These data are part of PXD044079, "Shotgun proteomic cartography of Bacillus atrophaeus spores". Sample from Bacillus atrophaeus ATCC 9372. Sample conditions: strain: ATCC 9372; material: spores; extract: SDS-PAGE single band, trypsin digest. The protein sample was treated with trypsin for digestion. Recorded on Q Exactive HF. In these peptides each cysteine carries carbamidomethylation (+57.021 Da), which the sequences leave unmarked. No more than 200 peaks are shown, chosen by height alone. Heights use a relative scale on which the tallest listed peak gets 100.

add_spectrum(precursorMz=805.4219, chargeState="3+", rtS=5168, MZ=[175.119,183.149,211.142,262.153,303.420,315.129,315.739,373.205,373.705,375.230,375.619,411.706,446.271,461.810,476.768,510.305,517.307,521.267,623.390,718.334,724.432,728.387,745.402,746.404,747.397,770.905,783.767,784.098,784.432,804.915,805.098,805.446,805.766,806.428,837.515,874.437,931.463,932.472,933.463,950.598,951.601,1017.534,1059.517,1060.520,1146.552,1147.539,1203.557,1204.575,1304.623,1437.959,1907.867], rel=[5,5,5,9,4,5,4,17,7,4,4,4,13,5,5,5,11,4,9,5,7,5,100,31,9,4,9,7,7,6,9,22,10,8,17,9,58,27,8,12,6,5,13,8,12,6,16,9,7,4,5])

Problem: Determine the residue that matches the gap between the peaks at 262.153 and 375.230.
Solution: They sit 113.077 apart, and that matches leucine or isoleucine (L/I) (residue mass 113.084).

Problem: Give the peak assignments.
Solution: y1 +R (175.119), y2 +S (262.153), y3 +L (375.230), y4 +A (446.271), y5 +A (517.307), y7 +PM (745.402), y7++ (373.205), y8 +E (874.437), y9 +G (931.463), y10 +Q (1059.517), y11 +S (1146.552), y12 +G (1203.557), y13 +T (1304.623), b2 +IP (211.142), b6 (623.390), b7 +T (724.432), b8 +I (837.515), b9 +L (950.598), b15++ (770.905), y7-NH3 (728.387), y10-H2O++ (521.267), a2 (183.149), int. QGE (315.129), int. PANKV (510.305), y7++ iso1 (373.705), y7 iso1 (746.404), y9 iso1 (932.472), b9 iso1 (951.601), y10 iso1 (1060.520)

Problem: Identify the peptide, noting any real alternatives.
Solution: IPANKVTILCTGSQGEPMAALSR
How sure: 0.99
Could also be: none

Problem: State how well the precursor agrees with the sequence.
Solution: Calculated m/z: 805.4225; error: -0.8 ppm.

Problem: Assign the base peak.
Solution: The ion y7 gives the peak at m/z 745.402; it corresponds to the last 7 residues (PMAALSR), charge 1+.

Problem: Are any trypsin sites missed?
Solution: 1, namely after K5.